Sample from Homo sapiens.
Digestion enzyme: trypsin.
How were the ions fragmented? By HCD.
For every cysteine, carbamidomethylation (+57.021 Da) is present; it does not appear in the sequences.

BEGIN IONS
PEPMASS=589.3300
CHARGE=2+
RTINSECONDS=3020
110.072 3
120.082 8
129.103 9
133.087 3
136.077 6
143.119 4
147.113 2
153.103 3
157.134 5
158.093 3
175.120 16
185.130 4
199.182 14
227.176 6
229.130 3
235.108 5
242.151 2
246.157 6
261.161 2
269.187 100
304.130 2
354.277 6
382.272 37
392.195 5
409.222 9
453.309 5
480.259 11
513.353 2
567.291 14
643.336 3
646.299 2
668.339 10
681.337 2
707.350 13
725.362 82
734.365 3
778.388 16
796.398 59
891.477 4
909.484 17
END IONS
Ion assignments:
  175.12 y1+ +R
  246.16 y2+ +A
  409.22 y3+ +Y
  480.26 y4+ +A
  567.29 y5+ +S
  668.34 y6+ +T
  725.36 y7+ +G
  796.40 y8+ +A
  909.48 y9+ +I
  269.19 b2+ +(+42.01)-LI
  382.27 b3+ +I
  453.31 b4+ +A
  158.09 y1-NH3+
  229.13 y2-NH3+
  392.20 y3-NH3+
  707.35 y7-H2O+
  778.39 y8-H2O+
  891.48 y9-H2O+
  354.28 a3+
  157.13 int IA-CO
  185.13 int IA
  199.18 int II-CO
  227.18 int II
  235.11 int AY
  242.15 int IAG
  136.08 Y immonium
Likeliest peptide: (+42.01)-LIIAGTSAYAR - fairly high, 90%
PTMs: acetylation on the N-terminus
Molecular formula: C53H88N14O16
Monoisotopic mass: 1176.6503 Da
Precursor mass error: -4.1 ppm
Bonds covered: 9 of 10
Protein: Serine hydroxymethyltransferase, mitochondrial (SHMT2, P34897)
Residues: 220-230
Organism: Homo sapiens